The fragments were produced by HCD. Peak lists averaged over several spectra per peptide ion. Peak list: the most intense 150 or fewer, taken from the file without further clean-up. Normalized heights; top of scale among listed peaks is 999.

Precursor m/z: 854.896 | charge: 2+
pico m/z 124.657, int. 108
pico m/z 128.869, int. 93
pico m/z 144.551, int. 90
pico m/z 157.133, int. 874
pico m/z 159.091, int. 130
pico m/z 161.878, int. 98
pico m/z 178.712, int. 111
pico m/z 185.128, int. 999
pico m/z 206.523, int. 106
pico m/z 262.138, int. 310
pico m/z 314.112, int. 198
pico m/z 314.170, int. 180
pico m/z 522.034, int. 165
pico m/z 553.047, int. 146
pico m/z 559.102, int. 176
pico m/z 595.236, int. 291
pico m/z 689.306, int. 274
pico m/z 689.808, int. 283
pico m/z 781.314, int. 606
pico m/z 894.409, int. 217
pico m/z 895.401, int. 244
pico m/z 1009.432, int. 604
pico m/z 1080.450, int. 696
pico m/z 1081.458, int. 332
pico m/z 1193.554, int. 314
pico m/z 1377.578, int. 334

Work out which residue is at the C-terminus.
Lysine [K].

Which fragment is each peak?
595.24 y4, 781.31 y5, 894.41 y6, 1009.43 y7, 1080.45 y8, 1193.55 y9, 185.13 b2, 314.17 b3, 1377.58 y10-H2O, 689.31 y10-H2O^2+, 689.81 y10-NH3^2+, 157.13 a2, 159.09 W immonium, 895.40 y6 isotope, 1081.46 y8 isotope

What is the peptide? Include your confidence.
ALEW(+15.99)LADIWW(+15.99)DDK(+15.99)
Est. probability: 95%
Could also be: none close

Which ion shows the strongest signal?
m/z 185.128 is due to b2, that is, the first 2 residues (AL), charge 1+.

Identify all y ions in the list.
y4, y5, y6, y7, y8 and y9.

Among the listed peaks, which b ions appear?
b2 and b3.